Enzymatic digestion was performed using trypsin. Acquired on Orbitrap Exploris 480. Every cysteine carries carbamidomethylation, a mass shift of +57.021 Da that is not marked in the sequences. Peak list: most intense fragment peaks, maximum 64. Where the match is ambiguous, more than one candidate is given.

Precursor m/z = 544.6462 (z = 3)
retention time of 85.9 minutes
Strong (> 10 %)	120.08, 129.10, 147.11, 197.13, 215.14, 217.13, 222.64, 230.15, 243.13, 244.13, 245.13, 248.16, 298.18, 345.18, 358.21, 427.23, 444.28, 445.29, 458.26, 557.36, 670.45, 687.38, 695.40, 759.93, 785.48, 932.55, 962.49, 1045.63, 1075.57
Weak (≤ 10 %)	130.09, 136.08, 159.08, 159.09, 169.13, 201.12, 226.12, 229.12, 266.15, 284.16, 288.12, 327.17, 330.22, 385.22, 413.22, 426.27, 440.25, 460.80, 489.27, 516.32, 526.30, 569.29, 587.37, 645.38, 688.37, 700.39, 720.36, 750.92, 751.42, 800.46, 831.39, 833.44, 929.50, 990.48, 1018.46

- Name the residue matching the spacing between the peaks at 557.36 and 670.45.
  The gap amounts to 113.09; the matching residue is leucine or isoleucine (L/I) at residue mass 113.08.

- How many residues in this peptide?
  Length: 14 residues.

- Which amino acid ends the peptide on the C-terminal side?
  The residue is lysine (K).

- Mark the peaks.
  y1 +K = 147.11; y2 +T = 248.16; y4 +PV = 444.28; y4++ = 222.64; y5 +L = 557.36; y6 +L = 670.45; y7 +D = 785.48; y8 +F = 932.55; y9 +I = 1045.63; y10++ +K = 587.37; y12++ +TD = 695.40; y13++ +E = 759.93; b2 +LE = 243.13; b6 = 700.39; b8 +FD = 962.49; b9 +L = 1075.57; y1-H2O = 129.10; y1-NH3 = 130.09; y2-H2O = 230.15; y4-H2O = 426.27; y8-NH3++ = 458.26; y13-H2O++ = 750.92; b5-H2O = 569.29; a2 = 215.14; PV-CO internal = 169.13; PV internal = 197.13; VT internal = 201.12; DL internal = 229.12; DK internal = 244.13; PVT internal = 298.18; TDK-H2O internal = 327.17; TDK internal = 345.18; IFDL internal = 489.27; immonium F = 120.08; y13-H2O++ iso1 = 751.42

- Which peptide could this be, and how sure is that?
  LETDKIFDLLPVTK
P(correct): 0.99
Competing matches: none

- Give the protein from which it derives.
  Alpha-2-macroglobulin (LOC127362165, A0A8P4G730), residues 624 to 637.

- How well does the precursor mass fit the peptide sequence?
  The error is -0.9 ppm relative to the theoretical m/z of 544.6467.